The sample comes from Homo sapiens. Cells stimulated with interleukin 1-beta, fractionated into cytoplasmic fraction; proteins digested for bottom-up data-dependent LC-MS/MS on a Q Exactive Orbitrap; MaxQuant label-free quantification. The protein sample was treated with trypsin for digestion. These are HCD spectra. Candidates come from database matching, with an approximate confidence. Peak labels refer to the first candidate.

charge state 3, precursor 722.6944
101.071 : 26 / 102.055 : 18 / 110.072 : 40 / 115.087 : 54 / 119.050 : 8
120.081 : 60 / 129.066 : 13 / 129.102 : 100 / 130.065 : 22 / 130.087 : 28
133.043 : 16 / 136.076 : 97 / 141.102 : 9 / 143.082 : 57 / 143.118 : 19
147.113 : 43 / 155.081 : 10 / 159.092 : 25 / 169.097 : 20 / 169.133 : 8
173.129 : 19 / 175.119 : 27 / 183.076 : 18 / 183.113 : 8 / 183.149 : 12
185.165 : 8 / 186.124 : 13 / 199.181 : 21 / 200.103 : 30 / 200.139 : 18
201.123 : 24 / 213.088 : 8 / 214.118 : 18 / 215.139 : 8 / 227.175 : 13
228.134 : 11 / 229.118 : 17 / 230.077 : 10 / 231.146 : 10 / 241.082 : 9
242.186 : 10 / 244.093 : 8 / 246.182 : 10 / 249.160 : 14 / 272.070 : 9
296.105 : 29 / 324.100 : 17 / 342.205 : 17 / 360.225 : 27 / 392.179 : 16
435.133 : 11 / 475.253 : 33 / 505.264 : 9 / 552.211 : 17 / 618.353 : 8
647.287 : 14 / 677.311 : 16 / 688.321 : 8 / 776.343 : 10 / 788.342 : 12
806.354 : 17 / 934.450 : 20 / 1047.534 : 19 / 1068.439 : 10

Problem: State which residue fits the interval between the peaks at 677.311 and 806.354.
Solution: The gap equals 129.043 and corresponds to glutamate (E), which has a residue mass of 129.043.

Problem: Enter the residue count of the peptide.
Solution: The peptide is 19 residues long.

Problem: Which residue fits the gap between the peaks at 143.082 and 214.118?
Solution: Taking the difference yields 71.036, in agreement with alanine (A), residue mass 71.037.

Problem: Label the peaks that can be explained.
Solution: y1-H2O at 129.102 | imm Y at 136.076 | b2 at 143.082 | a2 at 115.087 | y1 at 147.113 | y4 at 475.253 | y1-NH3 at 130.087 | y3 at 360.225 | imm Q at 101.071 | y8 at 934.450 | y9 at 1047.534 | imm E at 102.055 | b3 at 214.118 | internal IDL at 342.205 | y7 at 806.354 | internal C(+57.02)YID at 552.211 | y6 at 677.311 | imm C(cam) at 133.043 | a3 at 186.124 | y7-H2O at 788.342 | y2 at 246.182 | internal YIDL at 505.264

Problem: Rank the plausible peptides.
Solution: AAAQC(+57.02)YIDLIIKESDN(+0.98)NVK
Reliability: 0.90
Other contenders: AAAQC(+57.02)YIDLIIKESDNN(+0.98)VK (prob. 0.05)
The doubt is over which residue is modified.

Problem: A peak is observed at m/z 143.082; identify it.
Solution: Identity of m/z 143.082: b2 - the first 2 residues (AA), charge 1+.

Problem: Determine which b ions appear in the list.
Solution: b2 and b3.

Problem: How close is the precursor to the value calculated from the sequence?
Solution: The expected m/z is 722.6964, making the error -2.8 ppm.